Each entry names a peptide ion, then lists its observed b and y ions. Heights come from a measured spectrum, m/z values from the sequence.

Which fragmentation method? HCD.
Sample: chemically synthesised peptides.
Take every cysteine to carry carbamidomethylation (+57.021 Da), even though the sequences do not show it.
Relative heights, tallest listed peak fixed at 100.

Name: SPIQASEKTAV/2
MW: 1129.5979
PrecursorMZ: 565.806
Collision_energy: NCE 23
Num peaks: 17
118.086 20 y1
185.092 25 b2
189.123 19 y2
298.176 34 b3
426.235 49 b4
471.748 31 b9^2
473.764 36 y9^2
497.272 29 b5
507.267 100 b10^2
522.290 22 y10^2
634.341 53 y6
705.378 75 y7
833.436 61 y8
841.441 26 b8
942.489 43 b9
946.520 20 y9
1013.526 23 b10

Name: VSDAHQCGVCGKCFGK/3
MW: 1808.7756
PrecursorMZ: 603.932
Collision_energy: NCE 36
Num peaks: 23
147.113 16 y1
187.108 23 b2
204.134 19 y2
302.135 4 b3
351.203 21 y3
428.174 5 b8^2
428.694 21 y7^2
510.231 5 b5
511.233 39 y4
638.289 5 b6
650.783 4 y11^2
696.350 38 y6
719.313 17 y12^2
754.831 17 y13^2
798.320 4 b7
812.345 15 y14^2
855.341 39 b8
855.861 52 y15^2
856.380 100 y7
954.410 12 b9
1012.470 14 y9
1172.501 21 y10
1300.560 5 y11

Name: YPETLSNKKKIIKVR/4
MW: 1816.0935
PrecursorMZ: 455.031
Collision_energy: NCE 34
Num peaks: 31
175.119 33 y1
201.645 1 y3^2
258.187 6 y4^2
261.123 10 b2
274.187 27 y2
314.729 7 y5^2
338.250 2 y8^3
376.264 4 y9^3
378.776 18 y6^2
390.166 2 b3
402.282 67 y3
405.275 10 y10^3
442.824 23 y7^2
442.970 12 y11^3
476.652 32 y12^3
491.214 2 b4
506.871 19 y8^2
515.366 75 y4
519.666 21 y13^3
552.017 88 y14^3
563.893 19 y9^2
607.409 81 y10^2
628.450 67 y5
663.951 43 y11^2
714.475 100 y12^2
756.545 58 y6
778.996 57 y13^2
884.640 24 y7
1012.735 4 y8
1126.778 2 y9
1213.810 4 y10

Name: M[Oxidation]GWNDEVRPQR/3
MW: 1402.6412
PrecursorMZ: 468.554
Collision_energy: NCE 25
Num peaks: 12
175.119 3 y1
205.064 9 b2
278.669 4 y4^2
328.204 30 y5^2
391.143 7 b3
392.725 19 y6^2
400.230 5 y3
450.238 23 y7^2
507.260 100 y8^2
600.299 51 y9^2
620.213 2 b5
628.810 68 y10^2

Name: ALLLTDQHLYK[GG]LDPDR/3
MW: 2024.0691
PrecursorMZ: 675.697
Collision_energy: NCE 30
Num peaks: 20
175.119 16 y1
185.128 58 b2
298.213 37 b3
387.199 100 y3
411.297 2 b4
429.227 2 y6^2
502.226 14 y4
510.759 3 y7^2
615.310 15 y5
635.831 16 y9^2
699.860 11 y10^2
757.373 18 y11^2
807.897 98 y12^2
857.448 15 y6
864.439 91 y13^2
920.981 73 y14^2
977.523 3 y15^2
1020.511 28 y7
1133.595 18 y8
1270.654 8 y9

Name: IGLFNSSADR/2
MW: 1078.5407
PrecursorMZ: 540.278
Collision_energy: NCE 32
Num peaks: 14
171.113 27 b2
175.119 23 y1
284.197 30 b3
290.146 4 y2
361.183 9 y3
398.683 6 y7^2
431.265 2 b4
448.215 27 y4
455.225 2 y8^2
535.247 47 y5
649.290 100 y6
796.358 97 y7
909.442 15 y8
966.464 58 y9

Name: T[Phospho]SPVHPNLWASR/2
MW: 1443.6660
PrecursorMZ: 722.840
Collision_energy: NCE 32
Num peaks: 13
175.119 3 y1
333.188 2 y3
422.227 2 y7^2
490.757 23 y8^2
519.267 3 y4
588.817 25 y10^2
632.333 15 y11^2
746.394 3 y6
843.447 100 y7
980.506 26 y8
1079.574 26 y9
1176.627 4 y10
1263.659 1 y11

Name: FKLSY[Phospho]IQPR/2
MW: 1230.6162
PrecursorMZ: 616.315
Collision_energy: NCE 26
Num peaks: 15
175.119 2 y1
272.172 13 y2
276.171 47 b2
389.255 19 b3
400.230 6 y3
476.287 3 b4
478.734 7 y7^2
513.314 6 y4
542.781 29 y8^2
719.316 3 b5
756.344 9 y5
832.400 3 b6
843.376 48 y6
956.460 100 y7
960.459 6 b7

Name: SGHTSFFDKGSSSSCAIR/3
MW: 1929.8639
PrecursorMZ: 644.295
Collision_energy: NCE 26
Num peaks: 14
282.120 50 b3
383.167 25 b4
526.761 25 y10^2
584.275 12 y11^2
606.303 12 y5
657.809 12 y12^2
693.335 25 y6
731.343 25 y13^2
774.859 63 y14^2
780.367 25 y7
825.383 100 y15^2
867.399 25 y8
879.363 25 b8
924.420 63 y9

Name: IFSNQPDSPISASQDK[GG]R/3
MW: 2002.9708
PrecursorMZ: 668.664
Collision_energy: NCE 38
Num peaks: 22
175.119 14 y1
261.160 18 b2
348.192 5 b3
417.257 79 y2
462.235 5 b4
532.284 20 y3
558.294 6 y9^2
590.293 16 b5
601.810 2 y10^2
660.342 18 y4
707.850 5 y12^2
747.374 49 y5
802.373 2 b7
818.411 35 y6
889.405 12 b8
905.444 100 y7
1018.528 16 y8
1099.542 2 b10
1115.580 33 y9
1202.612 11 y10
1317.639 6 y11
1414.692 14 y12